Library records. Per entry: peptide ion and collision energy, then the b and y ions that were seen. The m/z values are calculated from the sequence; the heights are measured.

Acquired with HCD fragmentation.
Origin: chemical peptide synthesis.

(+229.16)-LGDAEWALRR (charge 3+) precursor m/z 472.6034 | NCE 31
175.12:41 (y1)
222.66:3 (y3(2+))
258.17:5 (y4(2+))
331.22:3 (y2)
343.25:5 (b1)
351.21:82 (y5(2+))
400.28:3 (b2)
415.74:2 (y6(2+))
444.30:6 (y3)
451.25:100 (y7(2+))
508.77:1 (y8(2+))
515.30:55 (b3)
537.28:7 (y9(2+))
586.34:21 (b4)
621.35:18 (b9(2+))
701.42:3 (y5)
715.38:44 (b5)
901.46:3 (b6)
972.50:3 (b7)
1085.58:2 (b8)

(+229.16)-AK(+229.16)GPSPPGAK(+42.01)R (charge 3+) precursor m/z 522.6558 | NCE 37
175.12:81 (y1)
285.67:7 (y5(2+))
301.21:15 (b1)
329.74:18 (b2(2+))
334.20:31 (y6(2+))
358.25:39 (b3(2+))
450.29:100 (b5(2+))
473.28:7 (y4)
570.34:43 (y5)
575.85:39 (b8(2+))
611.37:49 (b9(2+))
633.38:36 (y10(2+))
667.39:58 (y6)
696.42:39 (b10(2+))
754.42:12 (y7)
851.47:18 (y8)
899.57:13 (b5)
908.49:16 (y9)

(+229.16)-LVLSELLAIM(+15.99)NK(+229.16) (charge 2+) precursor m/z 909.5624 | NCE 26
343.25:58 (b1)
376.28:27 (y1)
442.32:77 (b2)
490.32:37 (y2)
555.41:70 (b3)
637.35:63 (y3)
642.44:29 (b4)
750.44:51 (y4)
771.48:51 (b5)
821.48:84 (y5)
884.57:77 (b6)
934.56:48 (y6)
997.65:100 (b7)
1047.64:31 (y7)
1068.69:80 (b8)
1176.69:21 (y8)
1181.77:54 (b9)
1263.72:41 (y9)
1328.81:15 (b10)
1376.80:40 (y10)
1442.85:7 (b11)
1475.87:30 (y11)

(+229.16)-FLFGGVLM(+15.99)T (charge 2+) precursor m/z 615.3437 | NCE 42
120.07:1 (y1)
267.10:11 (y2)
377.24:23 (b1)
380.18:2 (y3)
490.32:26 (b2)
637.39:16 (b3)
694.41:23 (b4)
751.43:100 (b5)
850.50:35 (b6)
963.59:5 (b7)